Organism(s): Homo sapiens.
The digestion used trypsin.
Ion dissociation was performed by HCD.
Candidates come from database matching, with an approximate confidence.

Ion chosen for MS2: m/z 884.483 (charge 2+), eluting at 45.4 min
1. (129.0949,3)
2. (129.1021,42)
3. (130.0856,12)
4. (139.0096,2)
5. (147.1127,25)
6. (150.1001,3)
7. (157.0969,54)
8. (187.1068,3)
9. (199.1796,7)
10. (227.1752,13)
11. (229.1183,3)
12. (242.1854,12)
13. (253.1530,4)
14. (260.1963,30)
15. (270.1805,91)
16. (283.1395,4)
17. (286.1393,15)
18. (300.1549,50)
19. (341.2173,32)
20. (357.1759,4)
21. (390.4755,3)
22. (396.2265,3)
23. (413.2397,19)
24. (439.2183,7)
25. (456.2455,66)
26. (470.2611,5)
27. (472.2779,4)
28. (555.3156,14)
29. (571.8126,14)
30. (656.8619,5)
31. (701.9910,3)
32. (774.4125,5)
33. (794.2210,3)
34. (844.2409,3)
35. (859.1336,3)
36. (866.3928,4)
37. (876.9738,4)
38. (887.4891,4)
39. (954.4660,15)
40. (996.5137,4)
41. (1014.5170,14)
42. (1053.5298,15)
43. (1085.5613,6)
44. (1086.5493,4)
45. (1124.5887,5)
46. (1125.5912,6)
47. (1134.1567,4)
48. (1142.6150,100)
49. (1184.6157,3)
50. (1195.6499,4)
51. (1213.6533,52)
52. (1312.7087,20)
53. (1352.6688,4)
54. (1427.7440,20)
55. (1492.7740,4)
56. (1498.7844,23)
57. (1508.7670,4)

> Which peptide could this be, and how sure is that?
[+43.0058]-LIADVAPSAIRENDIK 0.99

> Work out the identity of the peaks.
147.11 -> y1 | 260.20 -> y2 | 774.41 -> y6 | 887.49 -> y7 | 1142.62 -> y10 | 571.81 -> y10++ | 1213.65 -> y11 | 1312.71 -> y12 | 656.86 -> y12++ | 1427.74 -> y13 | 1498.78 -> y14 | 157.10 -> b1 | 270.18 -> b2 | 341.22 -> b3 | 456.25 -> b4 | 555.32 -> b5 | 1508.77 -> b14 | 130.09 -> y1-NH3 | 1125.59 -> y10-NH3 | 1195.65 -> y11-H2O | 129.10 -> a1 | 242.19 -> a2 | 229.12 -> int DI | 286.14 -> int ADV | 300.15 -> int IAD | 357.18 -> int ADVA

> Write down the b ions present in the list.
b1, b2, b3, b4, b5 and b14.